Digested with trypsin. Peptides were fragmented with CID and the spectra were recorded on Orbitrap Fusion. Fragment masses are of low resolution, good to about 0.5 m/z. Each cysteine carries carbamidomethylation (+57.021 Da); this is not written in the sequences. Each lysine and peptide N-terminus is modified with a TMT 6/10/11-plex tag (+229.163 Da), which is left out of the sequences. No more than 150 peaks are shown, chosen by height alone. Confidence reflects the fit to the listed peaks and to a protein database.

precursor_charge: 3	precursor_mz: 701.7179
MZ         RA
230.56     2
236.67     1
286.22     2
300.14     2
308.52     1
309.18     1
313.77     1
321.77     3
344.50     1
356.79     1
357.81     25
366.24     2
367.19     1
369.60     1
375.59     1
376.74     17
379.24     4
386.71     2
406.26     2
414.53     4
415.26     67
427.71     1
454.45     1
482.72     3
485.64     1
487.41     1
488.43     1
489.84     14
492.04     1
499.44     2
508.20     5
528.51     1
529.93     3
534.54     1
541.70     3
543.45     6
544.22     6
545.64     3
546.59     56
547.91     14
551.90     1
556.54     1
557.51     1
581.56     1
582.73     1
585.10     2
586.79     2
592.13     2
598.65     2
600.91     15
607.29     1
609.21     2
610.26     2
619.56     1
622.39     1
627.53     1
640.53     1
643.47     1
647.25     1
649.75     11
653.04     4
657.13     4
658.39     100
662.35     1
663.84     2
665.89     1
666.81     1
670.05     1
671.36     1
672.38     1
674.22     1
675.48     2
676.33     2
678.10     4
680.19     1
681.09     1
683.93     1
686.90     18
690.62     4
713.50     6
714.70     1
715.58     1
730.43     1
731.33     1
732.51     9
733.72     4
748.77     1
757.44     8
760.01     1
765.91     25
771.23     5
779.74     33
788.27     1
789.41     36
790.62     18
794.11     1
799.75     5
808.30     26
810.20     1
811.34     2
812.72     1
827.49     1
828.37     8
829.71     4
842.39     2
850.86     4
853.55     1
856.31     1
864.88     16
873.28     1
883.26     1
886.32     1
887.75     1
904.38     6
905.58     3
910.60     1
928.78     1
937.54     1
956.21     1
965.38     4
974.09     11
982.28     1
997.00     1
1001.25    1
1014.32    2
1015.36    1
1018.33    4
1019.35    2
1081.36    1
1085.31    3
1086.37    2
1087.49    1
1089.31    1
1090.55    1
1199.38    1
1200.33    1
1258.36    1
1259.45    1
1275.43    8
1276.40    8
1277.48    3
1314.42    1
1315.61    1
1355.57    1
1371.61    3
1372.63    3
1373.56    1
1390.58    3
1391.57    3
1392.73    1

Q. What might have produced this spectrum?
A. RIVDDWANDGWGLK (prob. 0.99)

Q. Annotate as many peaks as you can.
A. [(543.45, "b7^2"), (546.59, "y3"), (713.50, "b4"), (714.70, "b4+i"), (732.51, "y4"), (779.74, "b11^2"), (789.41, "y5"), (808.30, "b12^2"), (811.34, "b5-NH3"), (828.37, "b5"), (864.88, "b13^2"), (904.38, "y6"), (905.58, "y6+i"), (1275.43, "y9"), (1276.40, "y9+i"), (1371.61, "b10"), (1372.63, "y10-H2O"), (1373.56, "y10-H2O+i"), (1390.58, "y10"), (1391.57, "y10+i")]